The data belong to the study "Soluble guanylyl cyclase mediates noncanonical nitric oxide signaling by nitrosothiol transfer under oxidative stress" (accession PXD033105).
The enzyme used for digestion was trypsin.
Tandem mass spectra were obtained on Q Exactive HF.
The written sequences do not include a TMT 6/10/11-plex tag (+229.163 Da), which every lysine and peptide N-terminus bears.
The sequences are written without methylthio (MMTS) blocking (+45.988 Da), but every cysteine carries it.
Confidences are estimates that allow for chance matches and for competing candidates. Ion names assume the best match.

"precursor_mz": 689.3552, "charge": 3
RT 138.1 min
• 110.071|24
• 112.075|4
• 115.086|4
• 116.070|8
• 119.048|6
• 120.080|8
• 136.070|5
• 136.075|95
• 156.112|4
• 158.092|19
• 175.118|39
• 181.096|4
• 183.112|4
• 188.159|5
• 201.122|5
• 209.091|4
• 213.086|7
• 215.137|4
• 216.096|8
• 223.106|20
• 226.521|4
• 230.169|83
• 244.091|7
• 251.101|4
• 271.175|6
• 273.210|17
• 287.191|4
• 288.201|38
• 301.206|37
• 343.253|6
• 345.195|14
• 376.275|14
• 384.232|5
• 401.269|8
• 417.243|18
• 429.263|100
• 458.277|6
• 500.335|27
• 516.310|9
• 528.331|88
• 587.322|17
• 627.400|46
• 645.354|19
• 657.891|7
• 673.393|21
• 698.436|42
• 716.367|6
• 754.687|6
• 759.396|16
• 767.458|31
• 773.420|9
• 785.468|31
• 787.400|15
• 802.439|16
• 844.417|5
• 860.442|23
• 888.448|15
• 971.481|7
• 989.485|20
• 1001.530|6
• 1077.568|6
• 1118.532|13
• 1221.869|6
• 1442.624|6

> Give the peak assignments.
- 175.118: y1
- 288.201: y2
- 417.243: y3
- 516.310: y4
- 645.354: y5
- 759.396: y6
- 860.442: y7
- 989.485: y8
- 1118.532: y9
- 301.206: b1
- 429.263: b2
- 528.331: b3
- 627.400: b4
- 698.436: b5
- 785.468: b6
- 1077.568: b8
- 158.092: y1-NH3
- 271.175: y2-NH3
- 971.481: y8-H2O
- 767.458: b6-H2O
- 273.210: a1
- 401.269: a2
- 500.335: a3
- 216.096: int. TN
- 223.106: int. SY-CO
- 244.091: int. NE
- 251.101: int. SY
- 136.075: Y immonium
- 230.169: whole tag

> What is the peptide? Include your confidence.
1. AQVVASYEETNEVEIR [99%]

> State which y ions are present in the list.
y1, y2, y3, y4, y5, y6, y7, y8 and y9.

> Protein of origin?
A-kinase anchor protein 1, mitochondrial (Akap1, O08715, Mus musculus), residues 731 to 746 (not unique: other genes encoding it, 1).